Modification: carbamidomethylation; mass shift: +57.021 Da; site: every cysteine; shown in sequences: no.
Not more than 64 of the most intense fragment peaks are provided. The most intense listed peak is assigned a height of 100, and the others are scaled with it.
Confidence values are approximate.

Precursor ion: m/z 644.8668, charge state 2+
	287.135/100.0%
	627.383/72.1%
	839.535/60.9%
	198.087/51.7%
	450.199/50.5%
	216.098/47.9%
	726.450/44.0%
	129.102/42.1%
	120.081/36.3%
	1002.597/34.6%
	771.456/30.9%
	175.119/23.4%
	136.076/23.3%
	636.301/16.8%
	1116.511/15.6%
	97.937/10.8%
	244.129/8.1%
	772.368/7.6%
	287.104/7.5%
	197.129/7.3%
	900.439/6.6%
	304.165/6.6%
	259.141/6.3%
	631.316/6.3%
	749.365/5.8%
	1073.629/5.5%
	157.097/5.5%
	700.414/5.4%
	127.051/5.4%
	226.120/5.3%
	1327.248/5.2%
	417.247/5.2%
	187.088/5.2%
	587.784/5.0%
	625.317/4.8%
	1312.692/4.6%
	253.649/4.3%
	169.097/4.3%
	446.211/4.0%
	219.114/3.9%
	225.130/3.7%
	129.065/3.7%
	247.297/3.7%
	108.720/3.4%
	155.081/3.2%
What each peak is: [(136.076, "imm Y"), (175.119, "y(1)"), (197.129, "internal VP"), (198.087, "b(2)-H2O"), (216.098, "b(2)"), (259.141, "a(3)"), (287.135, "b(3)"), (304.165, "y(2)"), (417.247, "y(3)"), (450.199, "b(4)"), (627.383, "y(5)"), (726.450, "y(6)"), (839.535, "y(7)"), (1002.597, "y(8)"), (1073.629, "y(9)")]
Interpretation: [Carbamyl]-TAAYLVPLLER (90%)
Mods: carbamylation on the N-terminus
Backbone bonds with an ion: 8 of 10
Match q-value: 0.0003
Protein: RNA helicase (NEMVEDRAFT_v1g167719, A7S8H2)
Taxon: Nematostella vectensis
Measured neutral mass: 1287.719 Da

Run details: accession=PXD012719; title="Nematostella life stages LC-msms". Sample source (organism): Nematostella vectensis. Proteolytic enzyme: trypsin. How were the spectra acquired? On Q Exactive, using HCD.